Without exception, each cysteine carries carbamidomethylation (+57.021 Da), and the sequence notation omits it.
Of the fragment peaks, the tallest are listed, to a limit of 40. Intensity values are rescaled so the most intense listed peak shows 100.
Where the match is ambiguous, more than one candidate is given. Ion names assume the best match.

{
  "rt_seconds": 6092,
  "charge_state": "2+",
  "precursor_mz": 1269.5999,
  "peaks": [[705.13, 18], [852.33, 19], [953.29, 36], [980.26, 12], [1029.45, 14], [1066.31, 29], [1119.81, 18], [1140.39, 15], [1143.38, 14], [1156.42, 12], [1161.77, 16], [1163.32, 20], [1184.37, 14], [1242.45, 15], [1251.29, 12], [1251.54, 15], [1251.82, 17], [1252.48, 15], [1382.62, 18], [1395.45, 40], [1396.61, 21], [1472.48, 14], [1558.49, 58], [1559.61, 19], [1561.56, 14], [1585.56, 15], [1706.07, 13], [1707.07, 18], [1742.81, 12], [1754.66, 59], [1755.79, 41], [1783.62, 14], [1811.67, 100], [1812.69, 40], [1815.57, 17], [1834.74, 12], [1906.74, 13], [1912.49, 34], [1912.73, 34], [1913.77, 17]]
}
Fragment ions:
- 705.13: y6+
- 852.33: y7+
- 953.29: y8+
- 980.26: b9+
- 1029.45: y18-H2O++
- 1066.31: y9+
- 1119.81: y19++
- 1143.38: b10+
- 1184.37: y20++
- 1395.45: y12+
- 1396.61: y12+ isotope
- 1472.48: b13+
- 1558.49: y13+
- 1559.61: y13+ isotope
- 1585.56: b14+
- 1754.66: y15+
- 1755.79: y15+ isotope
- 1811.67: y16+
- 1812.69: y16+ isotope
- 1815.57: b16-H2O+
- 1912.73: y17+
- 1913.77: y17+ isotope
Possible peptides: {"GLEYYTGPVYEAELTFDVTNEK": "99%"}
Molecular formula: C116H168N24O40; Error: +0.1 ppm; Matched intensity: 69%; Bond coverage: 11 of 21; Neutral mass: 2537.185 Da

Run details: The sample originates from Rhizobium cf. leguminosarum. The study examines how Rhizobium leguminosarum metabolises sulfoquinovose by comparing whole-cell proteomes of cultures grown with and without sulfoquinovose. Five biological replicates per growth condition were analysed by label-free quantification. Conditions of this sample: material: whole cell lysate; treatment: sulfoquinovose. The digesting enzyme was trypsin. Instrument used: LTQ Orbitrap Elite. Fragmentation used: CID. Fragment tolerance: 0.5 m/z.